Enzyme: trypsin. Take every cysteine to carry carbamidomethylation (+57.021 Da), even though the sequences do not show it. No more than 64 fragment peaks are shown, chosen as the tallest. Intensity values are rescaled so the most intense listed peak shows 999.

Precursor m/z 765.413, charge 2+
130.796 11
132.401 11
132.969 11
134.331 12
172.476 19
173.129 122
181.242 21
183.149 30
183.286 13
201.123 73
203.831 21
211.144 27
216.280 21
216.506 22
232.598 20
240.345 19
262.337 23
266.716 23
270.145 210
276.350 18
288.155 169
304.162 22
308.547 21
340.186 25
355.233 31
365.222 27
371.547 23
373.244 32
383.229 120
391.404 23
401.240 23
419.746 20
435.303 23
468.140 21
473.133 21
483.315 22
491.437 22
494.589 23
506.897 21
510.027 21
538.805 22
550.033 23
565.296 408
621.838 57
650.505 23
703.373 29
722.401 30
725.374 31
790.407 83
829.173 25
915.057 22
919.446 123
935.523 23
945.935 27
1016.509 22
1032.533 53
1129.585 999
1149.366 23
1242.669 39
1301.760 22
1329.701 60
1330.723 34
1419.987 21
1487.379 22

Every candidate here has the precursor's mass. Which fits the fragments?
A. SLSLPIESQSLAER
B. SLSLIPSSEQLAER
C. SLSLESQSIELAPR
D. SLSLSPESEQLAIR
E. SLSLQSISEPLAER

A: SLSLPIESQSLAER. Matched b and y ions: 13 for A, 11 for B, 8 for C, 8 for D and 9 for E.

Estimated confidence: 99%
Peak identities:
a2	173.13
int. LP-28	183.15
b2	201.12
int. LP	211.14
b3-18	270.15
b3	288.16
y2	304.16
int. PIE	340.19
a4	373.24
b4-18	383.23
b4	401.24
y10^2	565.30
y11^2	621.84
y6	703.37
y7	790.41
y8	919.45
y9	1032.53
y10	1129.59
y11	1242.67
y12	1329.70